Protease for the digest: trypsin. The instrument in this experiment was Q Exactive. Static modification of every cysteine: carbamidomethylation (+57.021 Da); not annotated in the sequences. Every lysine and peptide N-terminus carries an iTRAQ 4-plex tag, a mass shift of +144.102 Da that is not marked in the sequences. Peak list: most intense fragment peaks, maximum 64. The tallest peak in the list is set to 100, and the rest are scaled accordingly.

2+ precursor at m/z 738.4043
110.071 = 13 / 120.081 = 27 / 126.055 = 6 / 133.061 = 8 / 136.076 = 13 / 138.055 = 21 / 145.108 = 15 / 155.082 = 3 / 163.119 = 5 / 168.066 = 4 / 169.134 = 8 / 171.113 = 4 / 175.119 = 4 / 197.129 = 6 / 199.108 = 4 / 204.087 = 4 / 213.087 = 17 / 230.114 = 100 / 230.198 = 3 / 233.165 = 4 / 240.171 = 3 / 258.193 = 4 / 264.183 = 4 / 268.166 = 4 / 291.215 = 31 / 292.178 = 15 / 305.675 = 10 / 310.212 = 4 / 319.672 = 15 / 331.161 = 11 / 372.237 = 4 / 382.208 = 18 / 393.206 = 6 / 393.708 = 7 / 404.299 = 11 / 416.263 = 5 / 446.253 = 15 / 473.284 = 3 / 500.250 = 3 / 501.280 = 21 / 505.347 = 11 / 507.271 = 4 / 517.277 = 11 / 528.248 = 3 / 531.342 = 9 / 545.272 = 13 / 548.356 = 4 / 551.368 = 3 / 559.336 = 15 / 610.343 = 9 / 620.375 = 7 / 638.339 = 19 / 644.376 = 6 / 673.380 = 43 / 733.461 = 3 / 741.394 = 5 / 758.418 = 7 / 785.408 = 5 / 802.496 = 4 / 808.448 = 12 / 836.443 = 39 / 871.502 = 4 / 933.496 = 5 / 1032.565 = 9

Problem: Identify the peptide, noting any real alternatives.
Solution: FPGINYPVLTPN
Posterior probability: 99%

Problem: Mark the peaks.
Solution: 120.081 = imm(F); 133.061 = y1; 136.076 = imm(Y); 145.108 = tag ion; 155.082 = int(PG); 169.134 = int(PV-CO); 171.113 = int(GI); 197.129 = int(PV); 199.108 = int(TP); 213.087 = y2-NH3; 230.114 = y2; 264.183 = a1; 268.166 = int(PGI); 292.178 = b1; 310.212 = int(PVL); 331.161 = y3; 382.208 = int(PGIN); 446.253 = b3; 531.342 = a4; 545.272 = int(PGINY); 559.336 = b4; 673.380 = b5; 808.448 = a6; 836.443 = b6; 933.496 = b7; 1032.565 = b8

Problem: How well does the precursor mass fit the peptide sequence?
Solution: Calc. m/z 738.4044, error -0.1 ppm.